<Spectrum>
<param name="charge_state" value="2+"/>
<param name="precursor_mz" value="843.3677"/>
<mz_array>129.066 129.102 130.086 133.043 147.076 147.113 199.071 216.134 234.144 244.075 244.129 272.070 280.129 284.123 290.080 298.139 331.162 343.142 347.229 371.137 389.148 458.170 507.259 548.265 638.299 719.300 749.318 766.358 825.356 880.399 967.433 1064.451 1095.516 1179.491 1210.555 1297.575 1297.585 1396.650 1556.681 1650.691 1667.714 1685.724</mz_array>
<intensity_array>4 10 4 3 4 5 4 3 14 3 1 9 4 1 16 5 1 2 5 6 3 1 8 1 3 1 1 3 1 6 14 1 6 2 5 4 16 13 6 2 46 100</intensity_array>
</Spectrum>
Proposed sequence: EC[Carbamidomethyl]VSDKSNQMC[Carbamidomethyl]LSK - 0.99
PTMs: carbamidomethylation on C2 and carbamidomethylation on C11; Chemical formula: C65H112N20O26S3; Monoisotopic mass: 1684.7219 Da; Error: -0.6 ppm; Share of listed intensity explained: 76%; Measured neutral mass: 1684.721 Da; Order taken from the database: none
Identified fragments: y1-H2O (129.102) | y1-NH3 (130.086) | immonium C(cam) (133.043) | y1 (147.113) | y2-H2O (216.134) | y2 (234.144) | internal-DK (244.129) | b2-H2O (272.070) | b2 (290.080) | internal-SDK (331.162) | y3 (347.229) | b3-H2O (371.137) | b3 (389.148) | b4-H2O (458.170) | y4 (507.259) | y9 2+ (548.265) | y5 (638.299) | b6 (719.300) | y6 (766.358) | y7 (880.399) | y8 (967.433) | y9 (1095.516) | y10 (1210.555) | y11 (1297.585) | y12 (1396.650) | y13 (1556.681) | parent (1685.724)

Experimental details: The sample analysed here came from Nematostella vectensis. enzyme=trypsin. Instrument: Q Exactive. Processing: isotope clusters collapsed and converted to charge 1; other peaks left as measured.